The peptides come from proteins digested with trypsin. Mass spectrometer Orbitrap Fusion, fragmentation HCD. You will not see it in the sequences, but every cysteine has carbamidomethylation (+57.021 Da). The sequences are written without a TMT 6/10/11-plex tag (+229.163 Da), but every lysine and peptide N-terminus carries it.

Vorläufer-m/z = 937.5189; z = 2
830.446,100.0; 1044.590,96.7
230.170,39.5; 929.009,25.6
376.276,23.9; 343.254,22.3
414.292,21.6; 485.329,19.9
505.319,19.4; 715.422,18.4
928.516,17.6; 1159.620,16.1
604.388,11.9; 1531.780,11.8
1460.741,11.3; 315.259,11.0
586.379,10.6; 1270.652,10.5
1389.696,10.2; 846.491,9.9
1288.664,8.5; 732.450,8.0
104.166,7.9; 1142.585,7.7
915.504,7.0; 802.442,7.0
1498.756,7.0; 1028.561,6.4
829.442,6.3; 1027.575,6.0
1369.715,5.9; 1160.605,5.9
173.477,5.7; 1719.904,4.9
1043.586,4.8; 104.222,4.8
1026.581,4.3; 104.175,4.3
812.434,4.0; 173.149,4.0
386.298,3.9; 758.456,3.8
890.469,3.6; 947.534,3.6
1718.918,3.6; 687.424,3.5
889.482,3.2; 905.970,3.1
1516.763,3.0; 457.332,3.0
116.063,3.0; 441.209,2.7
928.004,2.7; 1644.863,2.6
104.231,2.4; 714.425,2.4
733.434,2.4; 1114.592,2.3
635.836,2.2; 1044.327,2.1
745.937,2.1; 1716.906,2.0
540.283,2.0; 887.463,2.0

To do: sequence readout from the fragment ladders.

The 2+ precursor at m/z 937.5189 corresponds to a neutral mass of 1873.023 Da.

We read the y series from the C-terminus, starting from water plus a proton (19.018):
y1 376.276: +357.258 = K(+229.16)
y2 505.319: +129.043 = E
y3 604.388: +99.069 = V
y4 732.450: +128.062 = Q
y5 846.491: +114.041 = N
y6 947.534: +101.043 = T
y7 1044.590: +97.056 = P
y8 1159.620: +115.030 = D
y9 1288.664: +129.044 = E
y10 1389.696: +101.032 = T
y11 1460.741: +71.045 = A
y12 1531.780: +71.039 = A
From the last y ion up to MH+: 342.25 = L/I with the terminal +229.16

b ions in order from the N-terminus, measured from a proton (1.007):
b1 343.254: +342.247 = L/I with the terminal +229.16
b2 414.292: +71.038 = A
b3 485.329: +71.037 = A
b4 586.379: +101.050 = T
b5 715.422: +129.043 = E
b6 830.446: +115.024 = D
b8 1028.561: +198.115 = perhaps P + T (order unknown)
b9 1142.585: +114.024 = N
b10 1270.652: +128.067 = Q
b11 1369.715: +99.063 = V
b12 1498.756: +129.041 = E
(MH+ - H2O) less the final b ion: 357.26 = K(+229.16)

LAATEDPTNQVEK, calculated mass 1873.020 Da, is the peptide that was matched. The mass differences alone cannot distinguish L from I.

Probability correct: 99%
Peak identities:
230.170: intact tag
315.259: a1
343.254: b1
376.276: y1
386.298: a2
414.292: b2
441.209: internal PTNQ
457.332: a3
485.329: b3
505.319: y2
586.379: b4
604.388: y3
635.836: y9-H2O^2
687.424: a5
714.425: y4-H2O
715.422: b5
732.450: y4
812.434: b6-H2O
830.446: b6
846.491: y5
928.516: parent-H2O^2
929.009: parent-NH3^2
947.534: y6
1026.581: y7-H2O
1027.575: y7-NH3
1028.561: b8
1044.590: y7
1114.592: a9
1142.585: b9
1159.620: y8
1270.652: b10
1288.664: y9
1369.715: b11
1389.696: y10
1460.741: y11
1498.756: b12
1531.780: y12